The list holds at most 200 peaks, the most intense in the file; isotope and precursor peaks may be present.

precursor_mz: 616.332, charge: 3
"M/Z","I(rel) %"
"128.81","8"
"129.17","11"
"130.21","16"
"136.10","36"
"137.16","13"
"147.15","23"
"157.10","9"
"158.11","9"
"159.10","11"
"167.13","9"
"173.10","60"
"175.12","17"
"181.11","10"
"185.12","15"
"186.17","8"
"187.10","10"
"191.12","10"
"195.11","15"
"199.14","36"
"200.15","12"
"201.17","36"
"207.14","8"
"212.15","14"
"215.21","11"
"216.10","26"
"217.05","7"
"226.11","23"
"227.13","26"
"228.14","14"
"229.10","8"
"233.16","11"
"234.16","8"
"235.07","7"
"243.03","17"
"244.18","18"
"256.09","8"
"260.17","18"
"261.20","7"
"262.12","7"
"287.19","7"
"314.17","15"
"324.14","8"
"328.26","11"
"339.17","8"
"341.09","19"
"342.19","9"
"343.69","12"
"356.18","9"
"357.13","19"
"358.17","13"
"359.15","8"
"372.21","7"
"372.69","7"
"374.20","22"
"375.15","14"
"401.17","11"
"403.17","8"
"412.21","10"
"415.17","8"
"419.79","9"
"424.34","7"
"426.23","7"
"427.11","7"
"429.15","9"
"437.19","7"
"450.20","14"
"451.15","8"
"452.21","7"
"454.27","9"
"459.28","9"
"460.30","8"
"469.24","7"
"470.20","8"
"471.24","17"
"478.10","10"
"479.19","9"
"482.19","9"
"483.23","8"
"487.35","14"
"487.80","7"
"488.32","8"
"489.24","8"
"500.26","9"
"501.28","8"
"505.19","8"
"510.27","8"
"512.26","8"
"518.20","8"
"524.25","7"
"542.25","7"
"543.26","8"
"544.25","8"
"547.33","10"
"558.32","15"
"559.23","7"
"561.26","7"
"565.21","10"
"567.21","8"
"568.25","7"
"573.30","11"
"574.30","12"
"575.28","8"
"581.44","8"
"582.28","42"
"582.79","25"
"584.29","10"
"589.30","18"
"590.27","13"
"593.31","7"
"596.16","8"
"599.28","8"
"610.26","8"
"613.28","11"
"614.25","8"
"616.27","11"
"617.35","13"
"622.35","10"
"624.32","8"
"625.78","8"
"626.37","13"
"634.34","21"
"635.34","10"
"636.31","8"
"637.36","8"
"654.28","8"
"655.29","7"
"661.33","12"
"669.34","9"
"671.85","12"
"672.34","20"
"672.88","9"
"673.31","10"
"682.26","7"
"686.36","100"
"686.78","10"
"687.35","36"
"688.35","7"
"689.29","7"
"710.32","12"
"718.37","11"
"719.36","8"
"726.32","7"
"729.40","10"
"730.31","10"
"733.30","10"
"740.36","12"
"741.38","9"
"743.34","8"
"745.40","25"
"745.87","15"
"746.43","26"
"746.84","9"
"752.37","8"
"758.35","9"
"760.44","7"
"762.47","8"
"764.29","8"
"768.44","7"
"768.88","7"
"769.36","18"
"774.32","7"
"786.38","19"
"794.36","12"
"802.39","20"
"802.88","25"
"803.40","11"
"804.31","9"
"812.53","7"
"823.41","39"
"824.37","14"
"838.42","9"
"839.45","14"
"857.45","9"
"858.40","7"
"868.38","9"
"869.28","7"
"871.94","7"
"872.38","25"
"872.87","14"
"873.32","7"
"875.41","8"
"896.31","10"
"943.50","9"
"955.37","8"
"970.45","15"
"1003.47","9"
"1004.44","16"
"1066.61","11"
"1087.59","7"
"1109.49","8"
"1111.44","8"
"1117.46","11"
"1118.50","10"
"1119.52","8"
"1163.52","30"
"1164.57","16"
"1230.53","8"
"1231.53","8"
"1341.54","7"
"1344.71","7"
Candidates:
- NENFVRPDIQFLNLK (confident, 99%)
Chemical formula: C84H131N23O24 | Monoisotopic mass: 1845.9737 Da | Intensity explained: 12% | Backbone bonds with an ion: 12 of 14 | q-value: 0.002 | Measured neutral mass: 1845.974 Da
Peaks accounted for:
  147.15 y1
  260.17 y2
  374.20 y3
  487.35 y4
  634.34 y5
  762.47 y6
  875.41 y7
  1087.59 y9
  622.35 y10(2+)
  802.39 y13(2+)
  505.19 b4
  760.44 b6
  857.45 b7
  543.26 b9(2+)
  794.36 b13(2+)
  469.24 y4-H2O
  743.34 b6-NH3
  216.10 a2
  244.18 b2 or y4(2+)
  671.85 y11(2+) or b11-H2O(2+)
  745.40 y12(2+) or y6-NH3
  635.34 y5+i

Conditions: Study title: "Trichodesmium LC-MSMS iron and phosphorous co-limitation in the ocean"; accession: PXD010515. The sample comes from Trichodesmium erythraeum IMS101. The sample: strain: IMS101. Proteins were digested with trypsin. The peptides were measured on Orbitrap Fusion. Low-resolution MS/MS; allow 0.5 m/z on fragment masses.